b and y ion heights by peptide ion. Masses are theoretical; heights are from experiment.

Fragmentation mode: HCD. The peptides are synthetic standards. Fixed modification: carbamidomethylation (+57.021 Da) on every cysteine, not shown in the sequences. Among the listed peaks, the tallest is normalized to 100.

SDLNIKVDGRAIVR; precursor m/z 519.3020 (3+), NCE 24
pic 336.219 / 100 "y(6)++";
pic 507.314 / 18 "y(9)++";
pic 563.856 / 9 "y(10)++";
pic 620.878 / 18 "y(11)++";
pic 885.468 / 18 "b(8)"

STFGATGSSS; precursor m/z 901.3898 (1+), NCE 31
pic 193.082 / 18 "y(2)";
pic 280.114 / 18 "y(3)";
pic 337.135 / 15 "y(4)";
pic 393.177 / 29 "b(4)";
pic 438.183 / 100 "y(5)";
pic 464.214 / 37 "b(5)";
pic 509.220 / 17 "y(6)";
pic 565.262 / 43 "b(6)";
pic 566.242 / 29 "y(7)";
pic 622.283 / 23 "b(7)";
pic 709.315 / 16 "b(8)";
pic 713.310 / 50 "y(8)"

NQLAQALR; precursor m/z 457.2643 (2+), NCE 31
pic 175.119 / 18 "y(1)";
pic 243.109 / 44 "b(2)";
pic 288.203 / 7 "y(2)";
pic 356.193 / 10 "b(3)";
pic 359.240 / 19 "y(3)";
pic 427.230 / 1 "b(4)";
pic 487.299 / 29 "y(4)";
pic 558.336 / 100 "y(5)";
pic 671.420 / 95 "y(6)";
pic 799.478 / 2 "y(7)"

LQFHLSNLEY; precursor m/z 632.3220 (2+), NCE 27
pic 182.081 / 82 "y(1)";
pic 242.150 / 15 "b(2)";
pic 311.124 / 13 "y(2)";
pic 389.218 / 2 "b(3)";
pic 420.722 / 22 "b(7)++";
pic 424.208 / 2 "y(3)";
pic 477.264 / 20 "b(8)++";
pic 526.277 / 13 "b(4)";
pic 541.785 / 14 "b(9)++";
pic 639.361 / 20 "b(5)";
pic 726.393 / 13 "b(6)";
pic 840.436 / 76 "b(7)";
pic 875.426 / 2 "y(7)";
pic 953.520 / 100 "b(8)";
pic 1022.494 / 10 "y(8)";
pic 1082.563 / 64 "b(9)";
pic 1150.553 / 1 "y(9)"

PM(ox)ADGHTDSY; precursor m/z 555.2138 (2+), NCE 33
pic 182.081 / 40 "y(1)";
pic 245.095 / 58 "b(2)";
pic 269.113 / 37 "y(2)";
pic 313.124 / 35 "b(6)++";
pic 363.647 / 14 "b(7)++";
pic 421.161 / 100 "b(8)++";
pic 431.159 / 11 "b(4)";
pic 433.170 / 9 "y(8)++";
pic 464.677 / 44 "b(9)++";
pic 622.247 / 10 "y(5)";
pic 625.240 / 24 "b(6)";
pic 679.268 / 11 "y(6)";
pic 794.295 / 14 "y(7)";
pic 865.332 / 49 "y(8)";
pic 1012.368 / 21 "y(9)"

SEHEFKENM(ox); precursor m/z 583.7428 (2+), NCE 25
pic 166.053 / 28 "y(1)";
pic 217.082 / 6 "b(2)";
pic 280.096 / 6 "y(2)";
pic 354.141 / 19 "b(3)";
pic 409.139 / 2 "y(3)";
pic 444.198 / 3 "b(7)++";
pic 475.705 / 100 "y(7)++";
pic 483.183 / 15 "b(4)";
pic 501.220 / 5 "b(8)++";
pic 537.234 / 7 "y(4)";
pic 540.227 / 3 "y(8)++";
pic 630.252 / 6 "b(5)";
pic 684.302 / 18 "y(5)";
pic 758.347 / 4 "b(6)";
pic 813.345 / 23 "y(6)";
pic 887.389 / 5 "b(7)";
pic 950.404 / 9 "y(7)";
pic 1001.432 / 10 "b(8)"

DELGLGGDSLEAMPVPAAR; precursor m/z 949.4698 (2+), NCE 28
pic 175.119 / 6 "y(1)";
pic 245.077 / 20 "b(2)";
pic 246.156 / 4 "y(2)";
pic 358.161 / 9 "b(3)";
pic 414.246 / 84 "y(4)";
pic 415.182 / 41 "b(4)";
pic 513.314 / 2 "y(5)";
pic 528.266 / 13 "b(5)";
pic 585.288 / 6 "b(6)";
pic 610.367 / 100 "y(6)";
pic 642.309 / 3 "b(7)";
pic 741.408 / 42 "y(7)";
pic 757.336 / 4 "b(8)";
pic 770.893 / 9 "y(16)++";
pic 812.445 / 37 "y(8)";
pic 827.435 / 21 "y(17)++";
pic 844.368 / 5 "b(9)";
pic 941.487 / 39 "y(9)";
pic 1054.571 / 16 "y(10)";
pic 1086.495 / 8 "b(11)";
pic 1141.603 / 21 "y(11)";
pic 1157.532 / 12 "b(12)";
pic 1256.630 / 12 "y(12)";
pic 1288.573 / 10 "b(13)";
pic 1313.652 / 22 "y(13)";
pic 1370.673 / 64 "y(14)";
pic 1483.757 / 5 "y(15)";
pic 1484.694 / 4 "b(15)";
pic 1540.779 / 8 "y(16)"

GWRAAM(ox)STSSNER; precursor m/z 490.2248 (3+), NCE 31
pic 175.119 / 10 "y(1)";
pic 244.108 / 3 "b(2)";
pic 271.645 / 7 "b(5)++";
pic 296.638 / 3 "y(5)++";
pic 304.162 / 4 "y(2)";
pic 345.163 / 11 "b(6)++";
pic 347.162 / 1 "y(6)++";
pic 388.679 / 3 "b(7)++";
pic 400.209 / 6 "b(3)";
pic 418.204 / 12 "y(3)";
pic 471.246 / 4 "b(4)";
pic 505.237 / 39 "y(4)";
pic 542.283 / 25 "b(5)";
pic 592.269 / 100 "y(5)";
pic 613.283 / 8 "y(11)++";
pic 689.319 / 21 "b(6)";
pic 693.316 / 17 "y(6)";
pic 776.351 / 7 "b(7)";
pic 780.348 / 22 "y(7)";
pic 877.398 / 2 "b(8)"

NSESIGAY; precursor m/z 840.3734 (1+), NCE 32
pic 182.081 / 30 "y(1)";
pic 202.082 / 100 "b(2)";
pic 253.118 / 16 "y(2)";
pic 310.140 / 14 "y(3)";
pic 331.125 / 51 "b(3)";
pic 418.157 / 60 "b(4)"

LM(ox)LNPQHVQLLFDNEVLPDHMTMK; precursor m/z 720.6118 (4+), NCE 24
pic 147.113 / 10 "y(1)";
pic 261.127 / 48 "b(2)";
pic 374.211 / 11 "b(3)";
pic 379.201 / 3 "y(3)";
pic 425.716 / 3 "b(7)++";
pic 430.194 / 34 "y(7)++";
pic 475.250 / 5 "b(8)++";
pic 486.736 / 18 "y(8)++";
pic 488.254 / 11 "b(4)";
pic 536.270 / 10 "y(9)++";
pic 539.279 / 11 "b(9)++";
pic 595.821 / 18 "b(10)++";
pic 647.300 / 5 "y(5)";
pic 652.363 / 11 "b(11)++";
pic 657.813 / 3 "y(11)++";
pic 677.341 / 3 "y(17)+++";
pic 762.327 / 3 "y(6)";
pic 783.411 / 13 "b(13)++";
pic 788.860 / 13 "y(13)++";
pic 798.064 / 51 "y(20)+++";
pic 836.079 / 26 "y(21)+++";
pic 840.432 / 23 "b(14)++";
pic 845.402 / 10 "y(14)++";
pic 859.380 / 100 "y(7)";
pic 868.098 / 10 "b(22)+++";
pic 873.773 / 62 "y(22)+++";
pic 904.954 / 56 "b(15)++";
pic 922.785 / 16 "y(23)+++";
pic 954.488 / 11 "b(16)++";
pic 965.974 / 25 "y(16)++";
pic 972.464 / 36 "y(8)";
pic 1015.508 / 3 "y(17)++";
pic 1071.533 / 15 "y(9)";
pic 1084.037 / 3 "y(18)++";
pic 1190.635 / 5 "b(10)";
pic 1196.593 / 7 "y(20)++";
pic 1303.719 / 3 "b(11)"